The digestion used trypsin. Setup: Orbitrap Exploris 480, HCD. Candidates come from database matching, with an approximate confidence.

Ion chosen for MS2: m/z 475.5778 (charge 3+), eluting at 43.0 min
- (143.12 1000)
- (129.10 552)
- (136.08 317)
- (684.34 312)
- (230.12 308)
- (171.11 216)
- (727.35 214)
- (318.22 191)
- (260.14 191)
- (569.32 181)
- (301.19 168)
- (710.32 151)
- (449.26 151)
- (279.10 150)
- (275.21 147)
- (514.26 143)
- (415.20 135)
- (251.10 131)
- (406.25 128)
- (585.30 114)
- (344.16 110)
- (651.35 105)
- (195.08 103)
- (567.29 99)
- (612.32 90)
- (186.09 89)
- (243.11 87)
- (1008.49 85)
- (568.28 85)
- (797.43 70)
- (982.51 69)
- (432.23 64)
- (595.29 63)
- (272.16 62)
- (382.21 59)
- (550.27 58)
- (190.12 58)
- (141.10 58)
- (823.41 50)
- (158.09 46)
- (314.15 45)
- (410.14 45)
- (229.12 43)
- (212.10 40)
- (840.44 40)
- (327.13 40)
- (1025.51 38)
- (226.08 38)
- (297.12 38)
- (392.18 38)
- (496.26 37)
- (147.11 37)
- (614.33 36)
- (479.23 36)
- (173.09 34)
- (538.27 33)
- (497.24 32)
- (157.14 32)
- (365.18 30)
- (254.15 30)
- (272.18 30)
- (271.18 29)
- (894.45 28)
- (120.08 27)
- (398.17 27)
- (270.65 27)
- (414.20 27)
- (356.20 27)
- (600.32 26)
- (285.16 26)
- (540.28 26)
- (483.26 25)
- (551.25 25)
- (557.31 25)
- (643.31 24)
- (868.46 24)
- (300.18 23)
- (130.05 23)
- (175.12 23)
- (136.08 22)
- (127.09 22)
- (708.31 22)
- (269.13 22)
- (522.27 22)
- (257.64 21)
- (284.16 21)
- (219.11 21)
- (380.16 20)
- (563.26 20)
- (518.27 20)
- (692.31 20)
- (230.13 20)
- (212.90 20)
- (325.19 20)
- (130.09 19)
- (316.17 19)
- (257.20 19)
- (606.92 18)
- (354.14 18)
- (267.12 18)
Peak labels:
  129.10 y1-H2O
  130.09 y1-NH3
  136.08 imm. Y
  143.12 a2
  147.11 y1
  158.09 int NA-CO
  171.11 b2
  186.09 int NA
  212.10 int TQ-H2O
  229.12 int LD
  230.12 int TQ
  243.11 int QN
  251.10 int DY-CO
  254.15 b3-H2O
  272.16 b3
  279.10 int DY
  301.19 y2-NH3
  314.15 int QNA
  318.22 y2
  344.16 int TQN
  382.21 b4-H2O
  392.18 int LDY
  410.14 int DYM
  414.20 int NALD
  415.20 int TQNA
  432.23 y3-NH3
  449.26 y3
  496.26 b5-H2O
  497.24 b5-NH3
  514.26 b5
  557.31 a6
  567.29 b6-H2O
  568.28 b6-NH3
  585.30 b6
  595.29 y4-NH3
  612.32 y4
  710.32 y5-NH3
  727.35 y5
  823.41 y6-NH3
  840.44 y6
  894.45 y7-NH3
  1008.49 y8-NH3
  1025.51 y8
Best candidate: GITQNALDYMK[Carbamyl]K - probable
Intensity explained: 68%
Cleavages seen: 10 of 11
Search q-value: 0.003
Neutral mass: 1423.712 Da
Residues whose order the peaks leave open: G1-I2